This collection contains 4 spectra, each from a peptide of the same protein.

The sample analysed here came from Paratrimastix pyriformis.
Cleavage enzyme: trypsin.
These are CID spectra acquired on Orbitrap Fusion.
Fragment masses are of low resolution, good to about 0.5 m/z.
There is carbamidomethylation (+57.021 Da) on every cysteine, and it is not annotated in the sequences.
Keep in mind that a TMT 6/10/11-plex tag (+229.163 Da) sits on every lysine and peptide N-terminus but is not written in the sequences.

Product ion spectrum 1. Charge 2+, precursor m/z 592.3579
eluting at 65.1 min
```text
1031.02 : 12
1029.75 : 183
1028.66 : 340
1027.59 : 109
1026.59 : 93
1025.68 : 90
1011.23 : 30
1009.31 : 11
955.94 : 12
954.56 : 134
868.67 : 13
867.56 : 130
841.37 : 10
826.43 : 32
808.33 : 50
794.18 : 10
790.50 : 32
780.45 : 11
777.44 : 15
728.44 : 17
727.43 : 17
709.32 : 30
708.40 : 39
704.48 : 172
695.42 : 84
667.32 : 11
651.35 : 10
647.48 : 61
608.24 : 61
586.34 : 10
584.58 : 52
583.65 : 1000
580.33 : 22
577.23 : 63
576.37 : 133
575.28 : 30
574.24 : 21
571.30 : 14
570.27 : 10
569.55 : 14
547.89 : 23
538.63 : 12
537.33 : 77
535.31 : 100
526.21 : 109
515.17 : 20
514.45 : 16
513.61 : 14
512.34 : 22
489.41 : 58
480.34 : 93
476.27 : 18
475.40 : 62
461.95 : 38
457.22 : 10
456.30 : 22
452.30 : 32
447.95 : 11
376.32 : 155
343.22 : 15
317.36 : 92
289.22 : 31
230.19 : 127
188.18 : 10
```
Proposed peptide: SYGASLK 0.99
Ion assignments: 376.32 y1; 489.41 y2; 576.37 y3; 647.48 y4; 704.48 y5; 867.56 y6; 317.36 b1; 480.34 b2; 537.33 b3; 608.24 b4; 695.42 b5; 808.33 b6; 790.50 b6-H2O; 289.22 a1; 452.30 a2; 580.33 a4; 583.65 prec-H2O^2; 577.23 y3+i; 868.67 y6+i

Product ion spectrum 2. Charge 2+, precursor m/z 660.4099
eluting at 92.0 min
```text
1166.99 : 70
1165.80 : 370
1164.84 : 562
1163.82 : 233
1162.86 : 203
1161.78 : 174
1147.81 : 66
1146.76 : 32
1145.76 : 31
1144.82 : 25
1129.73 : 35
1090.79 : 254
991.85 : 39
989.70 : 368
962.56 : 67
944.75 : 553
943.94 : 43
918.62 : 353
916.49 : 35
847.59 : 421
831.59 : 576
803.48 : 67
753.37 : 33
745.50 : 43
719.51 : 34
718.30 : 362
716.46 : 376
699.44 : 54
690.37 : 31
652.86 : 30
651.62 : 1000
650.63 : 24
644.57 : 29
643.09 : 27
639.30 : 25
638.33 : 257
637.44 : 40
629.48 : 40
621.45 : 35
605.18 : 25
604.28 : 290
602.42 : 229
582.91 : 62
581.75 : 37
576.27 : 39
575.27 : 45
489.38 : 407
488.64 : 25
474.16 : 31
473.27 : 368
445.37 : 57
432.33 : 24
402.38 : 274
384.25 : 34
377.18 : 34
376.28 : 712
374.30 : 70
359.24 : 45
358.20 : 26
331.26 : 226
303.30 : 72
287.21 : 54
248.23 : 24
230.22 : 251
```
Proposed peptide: TAAMNLIK 0.99
Ion assignments: 376.28 y1; 489.38 y2; 602.42 y3; 716.46 y4; 847.59 y5; 918.62 y6; 989.70 y7; 331.26 b1; 402.38 b2; 473.27 b3; 604.28 b4; 718.30 b5; 831.59 b6; 358.20 y1-H2O; 699.44 y4-NH3; 384.25 b2-H2O; 303.30 a1; 374.30 a2; 445.37 a3; 690.37 a5; 803.48 a6; 651.62 prec-H2O^2; 377.18 y1+i; 474.16 b3+i; 605.18 b4+i

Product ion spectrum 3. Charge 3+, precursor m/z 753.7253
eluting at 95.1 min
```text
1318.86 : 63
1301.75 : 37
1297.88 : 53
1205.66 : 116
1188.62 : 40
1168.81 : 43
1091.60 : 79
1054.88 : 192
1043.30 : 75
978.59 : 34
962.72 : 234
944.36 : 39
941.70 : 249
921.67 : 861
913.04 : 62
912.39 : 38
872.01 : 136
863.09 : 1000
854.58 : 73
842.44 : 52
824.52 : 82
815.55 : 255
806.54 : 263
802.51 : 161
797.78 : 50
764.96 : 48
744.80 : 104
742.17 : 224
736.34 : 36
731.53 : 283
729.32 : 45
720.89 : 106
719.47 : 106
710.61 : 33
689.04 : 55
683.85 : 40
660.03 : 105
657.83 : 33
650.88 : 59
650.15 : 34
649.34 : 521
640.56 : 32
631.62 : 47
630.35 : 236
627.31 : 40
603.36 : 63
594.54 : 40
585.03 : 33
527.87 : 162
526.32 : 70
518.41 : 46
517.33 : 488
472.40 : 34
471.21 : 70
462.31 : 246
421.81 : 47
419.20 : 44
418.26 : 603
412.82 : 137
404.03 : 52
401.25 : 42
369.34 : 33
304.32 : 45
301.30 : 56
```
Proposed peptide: APQTQSVLNECATLVNER 0.99
Ion assignments: 304.32 y2; 418.26 y3; 517.33 y4; 630.35 y5; 731.53 y6; 802.51 y7; 962.72 y8; 1091.60 y9; 1205.66 y10; 603.36 y10^2; 1318.86 y11; 660.03 y11^2; 301.30 b1; 526.32 b3; 627.31 b4; 842.44 b6; 941.70 b7; 527.87 b8^2; 1168.81 b9; 585.03 b9^2; 1297.88 b10; 649.34 b10^2; 764.96 b12^2; 815.55 b13^2; 872.01 b14^2; 921.67 b15^2; 978.59 b16^2; 1043.30 b17^2; 401.25 y3-NH3; 1188.62 y10-NH3; 1301.75 y11-NH3; 824.52 b6-H2O; 640.56 b10-H2O^2; 806.54 b13-H2O^2; 863.09 b14-H2O^2; 419.20 y3+i; 518.41 y4+i

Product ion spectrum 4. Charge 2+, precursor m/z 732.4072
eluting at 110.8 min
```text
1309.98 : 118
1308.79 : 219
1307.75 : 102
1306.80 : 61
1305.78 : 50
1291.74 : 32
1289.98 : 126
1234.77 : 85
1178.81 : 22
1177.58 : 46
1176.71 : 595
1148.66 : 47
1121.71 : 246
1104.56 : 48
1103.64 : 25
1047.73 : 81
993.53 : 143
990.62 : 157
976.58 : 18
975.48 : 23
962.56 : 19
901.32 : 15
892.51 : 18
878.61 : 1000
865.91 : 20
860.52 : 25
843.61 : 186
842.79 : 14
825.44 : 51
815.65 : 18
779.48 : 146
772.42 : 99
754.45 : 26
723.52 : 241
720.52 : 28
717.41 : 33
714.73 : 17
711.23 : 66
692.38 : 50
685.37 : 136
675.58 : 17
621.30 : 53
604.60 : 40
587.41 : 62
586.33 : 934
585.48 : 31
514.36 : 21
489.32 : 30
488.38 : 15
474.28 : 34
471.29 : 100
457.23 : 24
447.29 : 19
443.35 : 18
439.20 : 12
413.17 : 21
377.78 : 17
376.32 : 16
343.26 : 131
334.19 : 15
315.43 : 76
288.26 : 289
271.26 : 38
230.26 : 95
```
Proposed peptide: LQDVSAFGELR 0.99
Ion assignments: 288.26 y2; 474.28 y4; 621.30 y5; 692.38 y6; 779.48 y7; 878.61 y8; 993.53 y9; 1121.71 y10; 343.26 b1; 471.29 b2; 586.33 b3; 685.37 b4; 772.42 b5; 843.61 b6; 990.62 b7; 1047.73 b8; 1176.71 b9; 1289.98 b10; 271.26 y2-NH3; 457.23 y4-NH3; 860.52 y8-H2O; 975.48 y9-H2O; 1103.64 y10-H2O; 1104.56 y10-NH3; 754.45 b5-H2O; 825.44 b6-H2O; 315.43 a1; 1148.66 a9; 723.52 prec-H2O^2; 587.41 b3+i; 1177.58 b9+i

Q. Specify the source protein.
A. Cullin-associated NEDD8-dissociated protein 1 (PAPYR_1660, A0ABQ8UUC3).

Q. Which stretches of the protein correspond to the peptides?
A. TAAMNLIK (443-450), SYGASLK (753-759), APQTQSVLNECATLVNER (760-777), LQDVSAFGELR (912-922).

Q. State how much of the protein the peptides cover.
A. Sequence coverage: 44/1309 residues, 3%.